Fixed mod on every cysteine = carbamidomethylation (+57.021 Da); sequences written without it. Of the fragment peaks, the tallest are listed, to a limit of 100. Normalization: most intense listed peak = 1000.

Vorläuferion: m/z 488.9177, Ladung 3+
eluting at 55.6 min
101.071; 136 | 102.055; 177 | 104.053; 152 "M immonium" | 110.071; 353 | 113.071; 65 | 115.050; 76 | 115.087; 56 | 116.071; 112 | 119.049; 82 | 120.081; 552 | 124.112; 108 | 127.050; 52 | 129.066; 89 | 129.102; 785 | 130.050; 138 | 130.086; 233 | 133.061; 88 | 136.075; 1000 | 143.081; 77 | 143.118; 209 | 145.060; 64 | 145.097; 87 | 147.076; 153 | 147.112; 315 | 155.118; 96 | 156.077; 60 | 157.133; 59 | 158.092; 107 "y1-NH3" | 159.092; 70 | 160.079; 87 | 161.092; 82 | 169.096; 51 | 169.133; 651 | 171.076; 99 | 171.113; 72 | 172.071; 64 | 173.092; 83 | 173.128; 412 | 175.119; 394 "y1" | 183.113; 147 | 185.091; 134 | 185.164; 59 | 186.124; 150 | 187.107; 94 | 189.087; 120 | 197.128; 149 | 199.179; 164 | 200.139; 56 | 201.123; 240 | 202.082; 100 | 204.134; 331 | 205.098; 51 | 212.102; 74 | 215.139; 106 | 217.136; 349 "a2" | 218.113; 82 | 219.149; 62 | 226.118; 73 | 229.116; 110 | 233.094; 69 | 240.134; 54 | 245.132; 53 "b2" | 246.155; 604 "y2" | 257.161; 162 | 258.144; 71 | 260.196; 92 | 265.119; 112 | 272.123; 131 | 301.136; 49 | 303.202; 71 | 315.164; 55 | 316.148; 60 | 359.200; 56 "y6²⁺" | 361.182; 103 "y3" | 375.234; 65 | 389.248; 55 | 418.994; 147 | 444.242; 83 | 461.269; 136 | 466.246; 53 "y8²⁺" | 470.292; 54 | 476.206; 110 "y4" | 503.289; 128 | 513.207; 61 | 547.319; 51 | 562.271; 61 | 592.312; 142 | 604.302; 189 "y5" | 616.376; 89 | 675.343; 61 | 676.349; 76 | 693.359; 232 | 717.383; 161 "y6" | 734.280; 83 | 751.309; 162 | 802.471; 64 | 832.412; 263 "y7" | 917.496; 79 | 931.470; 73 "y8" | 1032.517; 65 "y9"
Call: IMTSTVDIKDDAR - very high, 99%
Theoretical neutral mass: 1463.7290 Da; Matched intensity: 19%; Neutral mass: 1463.731 Da; Order not shown by the fragments: I1-M2, T3-S4

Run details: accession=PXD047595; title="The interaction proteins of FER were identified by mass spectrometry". Sample origin: Arabidopsis thaliana. Digestion: trypsin. Acquisition details: instrument Q Exactive Plus, fragmentation HCD.